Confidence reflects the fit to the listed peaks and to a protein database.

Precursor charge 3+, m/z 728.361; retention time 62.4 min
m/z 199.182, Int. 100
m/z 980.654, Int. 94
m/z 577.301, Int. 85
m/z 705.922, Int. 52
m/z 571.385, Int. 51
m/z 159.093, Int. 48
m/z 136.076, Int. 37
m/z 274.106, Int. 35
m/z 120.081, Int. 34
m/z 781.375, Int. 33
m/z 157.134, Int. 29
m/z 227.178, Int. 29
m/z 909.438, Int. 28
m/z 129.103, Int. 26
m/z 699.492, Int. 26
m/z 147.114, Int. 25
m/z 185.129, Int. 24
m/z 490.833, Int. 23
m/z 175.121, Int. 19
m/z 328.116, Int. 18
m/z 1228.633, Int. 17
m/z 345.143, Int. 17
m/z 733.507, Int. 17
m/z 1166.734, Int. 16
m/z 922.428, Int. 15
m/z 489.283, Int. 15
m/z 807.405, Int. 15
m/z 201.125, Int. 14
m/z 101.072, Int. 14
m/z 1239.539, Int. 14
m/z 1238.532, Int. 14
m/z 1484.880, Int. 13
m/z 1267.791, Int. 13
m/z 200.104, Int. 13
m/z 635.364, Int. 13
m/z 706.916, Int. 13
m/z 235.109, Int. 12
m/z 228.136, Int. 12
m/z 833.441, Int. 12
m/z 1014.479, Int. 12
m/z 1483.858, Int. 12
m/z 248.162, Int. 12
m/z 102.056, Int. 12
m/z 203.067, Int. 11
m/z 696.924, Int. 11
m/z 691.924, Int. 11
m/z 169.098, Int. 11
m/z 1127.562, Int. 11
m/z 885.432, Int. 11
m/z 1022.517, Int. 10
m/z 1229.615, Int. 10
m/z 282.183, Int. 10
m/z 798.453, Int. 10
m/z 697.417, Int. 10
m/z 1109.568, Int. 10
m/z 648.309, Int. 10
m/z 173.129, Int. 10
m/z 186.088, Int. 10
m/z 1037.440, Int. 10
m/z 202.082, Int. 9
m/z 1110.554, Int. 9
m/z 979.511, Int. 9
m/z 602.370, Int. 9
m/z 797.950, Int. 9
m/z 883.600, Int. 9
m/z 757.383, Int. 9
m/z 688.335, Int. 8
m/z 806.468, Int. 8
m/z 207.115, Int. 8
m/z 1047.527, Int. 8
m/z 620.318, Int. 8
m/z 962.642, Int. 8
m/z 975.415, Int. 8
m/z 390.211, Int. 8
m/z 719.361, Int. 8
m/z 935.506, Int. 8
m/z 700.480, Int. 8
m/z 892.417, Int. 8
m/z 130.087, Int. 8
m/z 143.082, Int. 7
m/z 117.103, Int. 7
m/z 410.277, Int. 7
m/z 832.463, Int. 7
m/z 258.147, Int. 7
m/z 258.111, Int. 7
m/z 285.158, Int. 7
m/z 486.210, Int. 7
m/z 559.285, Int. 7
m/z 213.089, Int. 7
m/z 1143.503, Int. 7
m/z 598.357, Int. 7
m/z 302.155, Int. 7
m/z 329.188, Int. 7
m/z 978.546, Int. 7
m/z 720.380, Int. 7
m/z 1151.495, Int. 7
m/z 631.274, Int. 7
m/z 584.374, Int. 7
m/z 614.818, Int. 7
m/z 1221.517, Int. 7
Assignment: ALAQTLYAISNDDTEPGFEK (0.90)
Modified residues: none
Formula: C96H147N23O35
Calculated monoisotopic mass: 2182.0430 Da
Bond coverage: 10 of 19
Protein match: ATP-dependent RNA helicase MRH4, mitochondrial (MRH4, P53166)
Position in protein: 370-389
Neutral mass: 2182.061 Da
Order taken from the database: A1-L2, A3-L6, Y7-A8, T14-E15, P16-E19
Fragment assignments:
577.30	y5
136.08	immonium Y
120.08	immonium F
157.13	a2
129.10	y1-H2O
147.11	y1
185.13	b2
922.43	y8
807.41	y7
101.07	immonium Q
1239.54	y11 13C
1238.53	y11
102.06	immonium E
1037.44	y9
688.34	y6-H2O
1047.53	y19-H2O++
130.09	y1-NH3
832.46	b8
258.15	y2-H2O
559.29	y5-H2O
598.36	b6
1151.50	y10
1221.52	y11-NH3

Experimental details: Material from Saccharomyces cerevisiae was analysed. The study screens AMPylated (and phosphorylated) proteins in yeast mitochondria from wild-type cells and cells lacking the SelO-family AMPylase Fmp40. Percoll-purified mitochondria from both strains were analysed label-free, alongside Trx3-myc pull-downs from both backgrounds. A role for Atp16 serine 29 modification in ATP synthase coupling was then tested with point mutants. Sample details: material: mitochondria; genotype: fmp40 deletion; method: Orbitrap Exploris 480, DDA positive mode. Digestion: trypsin. MS2 fragmentation method: HCD.